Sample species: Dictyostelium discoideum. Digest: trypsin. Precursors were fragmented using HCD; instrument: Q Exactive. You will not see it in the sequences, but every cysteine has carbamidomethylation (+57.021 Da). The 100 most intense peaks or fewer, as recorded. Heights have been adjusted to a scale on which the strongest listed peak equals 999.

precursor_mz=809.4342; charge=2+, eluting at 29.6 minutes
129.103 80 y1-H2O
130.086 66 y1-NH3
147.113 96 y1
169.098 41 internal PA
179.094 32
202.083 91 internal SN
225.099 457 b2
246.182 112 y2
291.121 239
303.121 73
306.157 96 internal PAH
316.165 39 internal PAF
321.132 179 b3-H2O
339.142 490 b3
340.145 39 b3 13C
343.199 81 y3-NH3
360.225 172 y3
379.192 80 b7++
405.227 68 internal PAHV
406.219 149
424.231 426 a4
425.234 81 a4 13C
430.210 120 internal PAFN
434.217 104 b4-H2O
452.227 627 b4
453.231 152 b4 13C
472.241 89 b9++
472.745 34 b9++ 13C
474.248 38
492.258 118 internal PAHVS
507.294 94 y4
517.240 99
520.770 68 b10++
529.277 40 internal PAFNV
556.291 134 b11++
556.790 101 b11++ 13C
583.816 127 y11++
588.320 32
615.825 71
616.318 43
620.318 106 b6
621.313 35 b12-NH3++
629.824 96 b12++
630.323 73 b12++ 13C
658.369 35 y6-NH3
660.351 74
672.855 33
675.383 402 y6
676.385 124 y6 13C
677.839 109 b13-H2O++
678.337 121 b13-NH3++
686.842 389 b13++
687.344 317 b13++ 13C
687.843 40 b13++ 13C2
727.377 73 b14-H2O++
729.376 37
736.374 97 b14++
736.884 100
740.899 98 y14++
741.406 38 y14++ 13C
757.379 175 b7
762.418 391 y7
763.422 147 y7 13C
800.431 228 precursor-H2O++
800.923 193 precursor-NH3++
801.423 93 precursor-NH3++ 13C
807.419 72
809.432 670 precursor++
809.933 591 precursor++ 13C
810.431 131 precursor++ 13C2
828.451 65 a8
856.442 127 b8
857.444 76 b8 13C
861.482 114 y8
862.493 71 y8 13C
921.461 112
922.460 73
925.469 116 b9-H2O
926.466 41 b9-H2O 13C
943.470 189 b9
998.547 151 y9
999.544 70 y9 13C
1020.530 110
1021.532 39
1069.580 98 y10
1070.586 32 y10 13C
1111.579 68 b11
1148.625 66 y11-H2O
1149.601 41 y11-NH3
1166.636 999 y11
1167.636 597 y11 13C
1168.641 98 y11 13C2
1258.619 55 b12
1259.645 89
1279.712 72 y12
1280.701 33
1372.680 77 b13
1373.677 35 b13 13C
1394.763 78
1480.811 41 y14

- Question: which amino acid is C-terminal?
  Lysine, symbol K.

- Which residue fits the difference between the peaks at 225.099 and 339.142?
  Spacing 114.043 -> asparagine (N), residue mass 114.043.

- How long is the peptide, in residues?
  Its length is 15 residues.

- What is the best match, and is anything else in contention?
  HSNIPAHVSPAFNVK (prob. 99%)